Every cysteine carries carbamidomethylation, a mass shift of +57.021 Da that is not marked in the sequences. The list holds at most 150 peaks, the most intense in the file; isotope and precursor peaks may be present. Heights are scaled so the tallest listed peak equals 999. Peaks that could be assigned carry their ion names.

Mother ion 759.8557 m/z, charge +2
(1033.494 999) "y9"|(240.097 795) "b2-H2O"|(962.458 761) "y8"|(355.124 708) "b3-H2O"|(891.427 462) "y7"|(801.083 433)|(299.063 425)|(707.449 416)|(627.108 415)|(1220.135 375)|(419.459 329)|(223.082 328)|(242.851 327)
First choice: EQDLAAMFFAYGR
Reliability: fairly confident
PTMs: none
Molecular formula: C69H99N17O20S
Calculated monoisotopic mass: 1517.6973 Da
Error: -0.3 ppm
Organism: Caenorhabditis elegans
Order not shown by the fragments: E1-L4, M7-R13

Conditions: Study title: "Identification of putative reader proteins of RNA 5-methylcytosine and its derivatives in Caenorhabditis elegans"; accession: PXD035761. The sample derives from Caenorhabditis elegans. Sample conditions: material: whole worm lysate, RNA bait pulldown; time: gravid adult; medium: NGM plates with E. coli HB101. Protease: trypsin. The instrument was Q Exactive. The peak lists were processed by MaxQuant, which moves fragments of known charge to their 1+ m/z.